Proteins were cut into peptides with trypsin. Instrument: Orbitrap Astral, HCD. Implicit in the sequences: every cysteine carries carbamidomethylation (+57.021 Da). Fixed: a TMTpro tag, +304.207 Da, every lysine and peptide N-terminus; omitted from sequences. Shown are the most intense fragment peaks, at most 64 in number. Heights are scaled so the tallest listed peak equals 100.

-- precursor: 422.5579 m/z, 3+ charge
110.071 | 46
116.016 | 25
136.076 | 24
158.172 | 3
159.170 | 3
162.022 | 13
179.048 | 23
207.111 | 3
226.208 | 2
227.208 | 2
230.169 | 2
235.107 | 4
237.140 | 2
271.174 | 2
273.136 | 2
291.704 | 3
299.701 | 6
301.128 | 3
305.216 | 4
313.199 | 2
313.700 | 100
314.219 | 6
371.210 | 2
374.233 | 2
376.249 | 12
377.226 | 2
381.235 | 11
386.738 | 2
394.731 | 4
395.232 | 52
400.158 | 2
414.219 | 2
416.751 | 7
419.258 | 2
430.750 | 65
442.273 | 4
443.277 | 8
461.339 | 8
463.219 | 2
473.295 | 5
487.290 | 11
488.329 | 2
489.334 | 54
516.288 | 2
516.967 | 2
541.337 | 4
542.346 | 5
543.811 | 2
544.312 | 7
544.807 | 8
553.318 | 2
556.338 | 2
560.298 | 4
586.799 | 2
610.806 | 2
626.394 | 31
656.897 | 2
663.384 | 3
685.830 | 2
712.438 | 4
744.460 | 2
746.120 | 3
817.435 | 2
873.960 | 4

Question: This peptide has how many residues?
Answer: Peptide length = 8 residues.

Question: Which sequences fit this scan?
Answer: AIHYALNC
Chance of being right: 99%

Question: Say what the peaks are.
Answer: 110.071 -> imm. H, 136.076 -> imm. Y, 179.048 -> y1, 207.111 -> internal YA-CO, 235.107 -> internal YA, 273.136 -> internal HY-CO, 301.128 -> internal HY, 313.700 -> b3²⁺, 376.249 -> b1, 395.232 -> b4²⁺, 430.750 -> b5²⁺, 461.339 -> a2, 487.290 -> b6²⁺, 489.334 -> b2, 544.312 -> b7²⁺, 626.394 -> b3

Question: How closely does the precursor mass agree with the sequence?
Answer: The expected m/z is 422.5592, making the error -3.2 ppm.

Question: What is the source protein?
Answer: CD9 antigen (CD9, P21926), residues 145 to 152.